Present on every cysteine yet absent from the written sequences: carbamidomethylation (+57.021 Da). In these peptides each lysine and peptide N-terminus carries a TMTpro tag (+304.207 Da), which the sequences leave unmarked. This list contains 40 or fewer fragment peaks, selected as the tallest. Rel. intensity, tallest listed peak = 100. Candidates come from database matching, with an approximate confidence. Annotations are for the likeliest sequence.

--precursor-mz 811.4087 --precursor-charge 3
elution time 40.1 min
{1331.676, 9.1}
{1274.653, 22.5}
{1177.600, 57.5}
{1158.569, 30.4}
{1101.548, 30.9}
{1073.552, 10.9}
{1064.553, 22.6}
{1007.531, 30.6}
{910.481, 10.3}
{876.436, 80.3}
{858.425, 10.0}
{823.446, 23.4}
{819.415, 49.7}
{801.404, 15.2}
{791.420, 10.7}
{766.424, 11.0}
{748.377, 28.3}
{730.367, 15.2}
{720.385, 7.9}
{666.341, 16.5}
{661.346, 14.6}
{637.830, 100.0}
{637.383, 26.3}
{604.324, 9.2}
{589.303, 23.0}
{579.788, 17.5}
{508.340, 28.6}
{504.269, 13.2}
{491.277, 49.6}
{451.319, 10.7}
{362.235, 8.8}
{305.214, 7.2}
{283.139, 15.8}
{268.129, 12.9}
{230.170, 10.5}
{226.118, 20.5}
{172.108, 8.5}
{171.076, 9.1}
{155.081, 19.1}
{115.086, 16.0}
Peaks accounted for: {"451.32": "y1", "508.34": "y2", "637.38": "y3", "766.42": "y4", "823.45": "y5", "910.48": "y6", "1007.53": "y7", "504.27": "y7^2", "1064.55": "y8", "1177.60": "y9", "589.30": "y9^2", "1274.65": "y10", "637.83": "y10^2", "1331.68": "y11", "666.34": "y11^2", "730.37": "y12^2", "362.24": "b1", "491.28": "b2", "604.32": "b3", "661.35": "b4", "748.38": "b5", "819.42": "b6", "876.44": "b7", "1101.55": "b9", "1158.57": "b10", "801.40": "b6-H2O", "858.43": "b7-H2O", "720.39": "a5", "791.42": "a6", "1073.55": "a9", "155.08": "GP internal", "171.08": "P[Oxidation]G internal", "226.12": "PQ internal", "268.13": "GPP[Oxidation] internal", "283.14": "GPQ internal", "305.21": "cleaved tag"}
Proposed peptide: GEP[Oxidation]GSAGPQGPP[Oxidation]GPSGEEGK, probability 0.90
Mods: oxidation on P3 and oxidation on P12
Formula: C90[13C]14H164N24[15N]4O38
Calculated mass: 2431.2112 Da
Explained intensity: 94%
Species: Homo sapiens
Order not fixed by the main ion series: none

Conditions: The sample was sourced from Homo sapiens. Protease: trypsin. Mass spectrometer Orbitrap Exploris 480, fragmentation HCD.